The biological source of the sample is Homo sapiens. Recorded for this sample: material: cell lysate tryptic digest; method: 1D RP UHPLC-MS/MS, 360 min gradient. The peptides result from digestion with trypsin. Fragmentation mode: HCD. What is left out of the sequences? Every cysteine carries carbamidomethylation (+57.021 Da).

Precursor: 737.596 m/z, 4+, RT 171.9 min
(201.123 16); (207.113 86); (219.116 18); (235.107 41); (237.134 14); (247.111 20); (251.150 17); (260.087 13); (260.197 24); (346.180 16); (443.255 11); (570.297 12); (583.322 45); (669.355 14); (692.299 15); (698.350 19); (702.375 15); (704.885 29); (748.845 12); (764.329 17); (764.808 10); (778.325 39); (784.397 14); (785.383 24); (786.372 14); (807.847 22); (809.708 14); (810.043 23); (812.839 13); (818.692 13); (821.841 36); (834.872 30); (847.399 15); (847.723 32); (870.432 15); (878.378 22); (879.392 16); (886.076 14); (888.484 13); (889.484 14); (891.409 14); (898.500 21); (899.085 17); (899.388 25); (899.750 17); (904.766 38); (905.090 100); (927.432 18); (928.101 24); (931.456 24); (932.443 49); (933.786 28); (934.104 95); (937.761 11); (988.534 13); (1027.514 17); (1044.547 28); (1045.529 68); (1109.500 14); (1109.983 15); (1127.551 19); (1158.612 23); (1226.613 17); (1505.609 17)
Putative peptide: FSGDLDDQTCREDLHILFSN[+0.9840]HGEIK
Probability: 99%
Molecular formula: C126H191N35O45S | Theoretical neutral mass: 2946.3454 Da | Protein: Lupus La protein (SSB, P05455) | Protein positions: 236-260 | Species: Homo sapiens | Observed mass: 2946.355 Da
Peak labels: 905.09 [y23^3] | 934.10 [y24^3] | 207.11 [a2] | 1045.53 [y9] | 932.44 [y8] | 583.32 [y5] | 235.11 [b2] | 847.72 [y21^3] | 704.89 [y12^2] | 260.20 [y2] | 785.38 [y7] | 810.04 [y20^3] | 1158.61 [y10] | 698.35 [y6] | 251.15 [internal-LH] | 1027.51 [y9-H2O] | 886.08 [y22^3] | 260.09 [internal-SGD]